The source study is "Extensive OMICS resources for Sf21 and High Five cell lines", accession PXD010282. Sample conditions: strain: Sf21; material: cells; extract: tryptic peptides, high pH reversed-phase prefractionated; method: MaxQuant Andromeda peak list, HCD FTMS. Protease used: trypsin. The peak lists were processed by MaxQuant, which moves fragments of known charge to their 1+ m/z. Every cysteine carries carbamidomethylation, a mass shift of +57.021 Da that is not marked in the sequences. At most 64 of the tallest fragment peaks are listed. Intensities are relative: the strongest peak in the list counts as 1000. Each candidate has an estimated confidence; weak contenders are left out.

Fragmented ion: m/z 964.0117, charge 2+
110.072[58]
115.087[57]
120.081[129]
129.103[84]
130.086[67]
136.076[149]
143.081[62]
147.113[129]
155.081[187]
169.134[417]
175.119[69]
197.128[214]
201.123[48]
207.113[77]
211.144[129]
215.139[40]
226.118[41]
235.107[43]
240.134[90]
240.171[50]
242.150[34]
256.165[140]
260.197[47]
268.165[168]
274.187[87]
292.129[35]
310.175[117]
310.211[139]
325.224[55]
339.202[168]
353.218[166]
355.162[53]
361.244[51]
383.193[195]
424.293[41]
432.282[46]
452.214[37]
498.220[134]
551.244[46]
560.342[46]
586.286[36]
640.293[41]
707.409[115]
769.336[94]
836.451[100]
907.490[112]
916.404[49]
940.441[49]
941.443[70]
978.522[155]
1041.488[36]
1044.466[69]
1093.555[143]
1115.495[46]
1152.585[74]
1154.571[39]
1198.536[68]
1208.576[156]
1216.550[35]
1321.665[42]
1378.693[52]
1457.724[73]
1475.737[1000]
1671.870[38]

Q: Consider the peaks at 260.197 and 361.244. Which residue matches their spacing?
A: The step is 101.047; threonine (T) has residue mass 101.048 and matches it.

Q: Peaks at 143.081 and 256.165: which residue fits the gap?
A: Taking the difference yields 113.084, in agreement with leucine or isoleucine (L/I), residue mass 113.084.

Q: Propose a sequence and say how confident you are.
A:
* AALPVPGIDDAAEFQATIK (almost certain)

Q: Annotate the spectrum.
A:
* 1475.737 = y14
* 169.134 = PV-CO internal
* 197.128 = PV internal
* 383.193 = PGID internal
* 155.081 = PG internal
* 268.165 = PGI internal
* 353.218 = b4
* 1208.576 = y11
* 978.522 = y9
* 1093.555 = y10
* 256.165 = b3
* 310.211 = LPV internal
* 498.220 = PGIDD internal
* 147.113 = y1
* 211.144 = LP internal
* 120.081 = immonium F
* 707.409 = y6
* 907.490 = y8
* 836.451 = y7
* 129.103 = y1-H2O
* 1457.724 = y14-H2O
* 130.086 = y1-NH3
* 143.081 = b2
* 115.087 = a2
* 325.224 = a4
* 1378.693 = y13
* 361.244 = y3
* 260.197 = y2
* 432.282 = y4
* 560.342 = y5
* 1321.665 = y12
* 215.139 = TI internal
* 1671.870 = y16